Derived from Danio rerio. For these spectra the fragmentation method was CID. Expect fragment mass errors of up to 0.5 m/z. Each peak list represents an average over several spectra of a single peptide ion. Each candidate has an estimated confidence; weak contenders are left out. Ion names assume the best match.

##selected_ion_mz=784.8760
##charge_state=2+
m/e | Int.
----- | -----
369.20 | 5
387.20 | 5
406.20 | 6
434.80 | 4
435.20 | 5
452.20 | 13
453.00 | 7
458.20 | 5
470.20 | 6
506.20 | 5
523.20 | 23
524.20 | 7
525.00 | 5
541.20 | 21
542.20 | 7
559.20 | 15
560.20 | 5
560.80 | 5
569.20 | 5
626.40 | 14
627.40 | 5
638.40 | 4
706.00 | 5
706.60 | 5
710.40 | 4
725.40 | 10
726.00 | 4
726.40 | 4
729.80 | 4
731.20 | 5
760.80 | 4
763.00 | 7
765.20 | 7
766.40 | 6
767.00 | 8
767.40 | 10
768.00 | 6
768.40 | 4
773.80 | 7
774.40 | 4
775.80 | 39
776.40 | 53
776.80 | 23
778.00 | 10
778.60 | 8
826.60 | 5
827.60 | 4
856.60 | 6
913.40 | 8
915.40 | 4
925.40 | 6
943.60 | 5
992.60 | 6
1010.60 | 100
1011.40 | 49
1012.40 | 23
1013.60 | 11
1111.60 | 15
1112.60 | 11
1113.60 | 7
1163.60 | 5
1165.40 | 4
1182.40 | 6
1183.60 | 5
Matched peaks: 406.20 is y4, 569.20 is y5 +Y, 626.40 is y6 +G, 725.40 is y7 +V, 856.60 is y8 +M, 913.40 is y9 +G, 1010.60 is y10 +P, 1111.60 is y11 +T, 387.20 is b4, 458.20 is b5 +A, 559.20 is b6 +T, 943.60 is b10, 1163.60 is b12 +GY, 369.20 is b4-H2O, 541.20 is b6-H2O, 638.40 is b7-H2O, 925.40 is b10-H2O, 775.80 is precursor-H2O²⁺, 542.20 is b6-H2O 13C, 560.20 is b6 13C, 627.40 is y6 13C, 1011.40 is y10 13C, 1112.60 is y11 13C
Suggested sequence: ASLDATPGMVGYGMAK
Est. probability: 99%
Elemental formula: C67H109N17O22S2; Backbone bonds with an ion: 9 of 15